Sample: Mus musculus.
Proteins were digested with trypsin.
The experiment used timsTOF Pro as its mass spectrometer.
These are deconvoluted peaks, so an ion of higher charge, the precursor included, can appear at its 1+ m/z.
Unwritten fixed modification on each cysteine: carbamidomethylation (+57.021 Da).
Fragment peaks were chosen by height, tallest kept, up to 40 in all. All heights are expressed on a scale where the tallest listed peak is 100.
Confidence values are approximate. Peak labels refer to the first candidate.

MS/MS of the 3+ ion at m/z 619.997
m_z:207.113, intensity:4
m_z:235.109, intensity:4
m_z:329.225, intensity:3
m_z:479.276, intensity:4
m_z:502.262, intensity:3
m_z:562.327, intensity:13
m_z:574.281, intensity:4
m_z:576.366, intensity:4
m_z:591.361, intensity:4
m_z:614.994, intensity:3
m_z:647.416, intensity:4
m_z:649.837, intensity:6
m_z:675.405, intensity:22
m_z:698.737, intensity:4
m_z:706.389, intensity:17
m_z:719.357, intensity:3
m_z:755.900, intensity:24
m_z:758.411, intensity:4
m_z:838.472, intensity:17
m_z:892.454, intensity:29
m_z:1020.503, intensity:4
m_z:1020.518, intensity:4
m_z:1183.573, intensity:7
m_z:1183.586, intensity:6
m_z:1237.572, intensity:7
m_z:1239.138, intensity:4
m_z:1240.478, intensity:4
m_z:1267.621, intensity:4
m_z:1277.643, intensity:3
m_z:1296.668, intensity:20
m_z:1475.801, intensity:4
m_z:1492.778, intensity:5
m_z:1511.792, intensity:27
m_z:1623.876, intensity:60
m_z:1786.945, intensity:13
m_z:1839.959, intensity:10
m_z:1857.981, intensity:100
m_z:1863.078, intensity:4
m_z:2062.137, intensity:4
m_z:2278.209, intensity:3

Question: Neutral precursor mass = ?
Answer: Multiplying (m/z − 1.00728) by 3 gives a neutral mass of 1856.969 Da.

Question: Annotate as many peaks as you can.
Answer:
| m/z | ion |
|---|---|
| 591.361 | y5 |
| 706.389 | y6 |
| 892.454 | y8 |
| 1020.518 | y9 |
| 1183.573 | y10 |
| 1296.668 | y11 |
| 755.900 | y12++ |
| 1623.876 | y13 |
| 1786.945 | y14 |
| 235.109 | b2 |
| 562.327 | b4 |
| 675.405 | b5 |
| 838.472 | b6 |
| 1267.621 | b10 |
| 1492.778 | y12-H2O |
| 207.113 | a2 |
| 647.416 | a5 |
| 1857.981 | precursor |

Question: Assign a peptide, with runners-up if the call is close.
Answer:
* AYIK[hydroxyisobutyryl]IYQGEDLPHPK (confidence 90%)

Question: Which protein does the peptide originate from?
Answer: Atlastin-3 (Atl3, Q91YH5), residues 327 to 341.

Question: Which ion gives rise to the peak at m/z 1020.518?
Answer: That peak, m/z 1020.518, is y9: the last 9 residues (QGEDLPHPK), charge 1+.

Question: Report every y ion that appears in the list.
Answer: y5, y6, y8, y9, y10, y11, y12, y13 and y14.